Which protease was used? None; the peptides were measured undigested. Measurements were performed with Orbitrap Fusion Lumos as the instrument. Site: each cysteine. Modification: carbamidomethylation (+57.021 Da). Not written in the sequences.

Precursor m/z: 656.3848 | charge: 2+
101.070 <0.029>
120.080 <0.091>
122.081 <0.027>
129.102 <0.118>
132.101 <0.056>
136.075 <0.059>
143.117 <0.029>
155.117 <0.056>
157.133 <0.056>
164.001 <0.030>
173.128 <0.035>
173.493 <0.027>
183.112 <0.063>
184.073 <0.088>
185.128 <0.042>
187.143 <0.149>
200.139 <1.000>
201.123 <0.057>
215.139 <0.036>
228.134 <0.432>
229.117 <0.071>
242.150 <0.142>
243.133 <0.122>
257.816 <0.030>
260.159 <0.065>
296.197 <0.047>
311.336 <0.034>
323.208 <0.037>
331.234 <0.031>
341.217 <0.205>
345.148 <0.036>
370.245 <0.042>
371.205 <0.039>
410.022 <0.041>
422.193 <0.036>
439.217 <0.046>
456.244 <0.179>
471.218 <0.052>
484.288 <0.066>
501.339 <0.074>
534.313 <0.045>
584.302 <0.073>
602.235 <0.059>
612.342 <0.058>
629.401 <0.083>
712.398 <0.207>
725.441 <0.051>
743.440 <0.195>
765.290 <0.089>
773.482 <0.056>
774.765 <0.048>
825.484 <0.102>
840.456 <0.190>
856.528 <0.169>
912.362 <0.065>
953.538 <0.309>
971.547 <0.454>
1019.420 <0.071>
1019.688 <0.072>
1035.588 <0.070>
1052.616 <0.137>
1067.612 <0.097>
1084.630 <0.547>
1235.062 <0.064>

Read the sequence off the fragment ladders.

From precursor m/z 656.3848 and charge 2+, the neutral mass comes to 1310.755 Da.

y series read C-terminus first; origin at water plus a proton (19.018):
y1 132.101: +113.083 = L/I
y2 260.159: +128.058 = Q
y4 501.339: +241.180 = possibly K + L/I
y5 629.401: +128.062 = Q
y6 743.440: +114.039 = N
y7 856.528: +113.088 = L/I
y8 971.547: +115.019 = D
y9 1084.630: +113.083 = L/I
Last y -> MH+ (whole peptide): 227.13 = possibly A + R, or L/I + N, or Q + V

b-ion series, N-terminus onward, starting at 1.007 (a proton):
b2 228.134: +227.127 = possibly A + R, or L/I + N, or Q + V
b3 341.217: +113.083 = L/I
b4 456.244: +115.027 = D
b? 1052.616: +596.372 = a gap, left open
Remainder from the last b ion to MH+ minus water: 241.14 = possibly L/I + Q

Putting the steps together: (227.127 Da)LDLNQ(241.180 Da)QL. This is not a full sequence. L = Leu or Ile.

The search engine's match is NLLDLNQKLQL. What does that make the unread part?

227.127 Da is NL, whose residues add up to 227.127.
241.180 Da is KL, whose residues add up to 241.179.
Total: 1310.756 Da calculated, 1310.755 Da from the precursor.

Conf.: near certain
Peak annotations: y1 (132.101), y2 (260.159), y4 (501.339), y5 (629.401), y6 (743.440), y7 (856.528), y8 (971.547), y9 (1084.630), b2 (228.134), b3 (341.217), b4 (456.244), b9 (1052.616), y2-H2O (242.150), y2-NH3 (243.133), y8-H2O (953.538), y9-NH3 (1067.612), y9-NH3^2+ (534.313), b3-H2O (323.208), b4-NH3 (439.217), b9-NH3 (1035.588), a2 (200.139), int. LD-CO (201.123), int. LD (229.117), int. QKL (370.245), int. NQK (371.205), int. DLNQ (471.218), int. LNQK (484.288), immonium Q (101.070)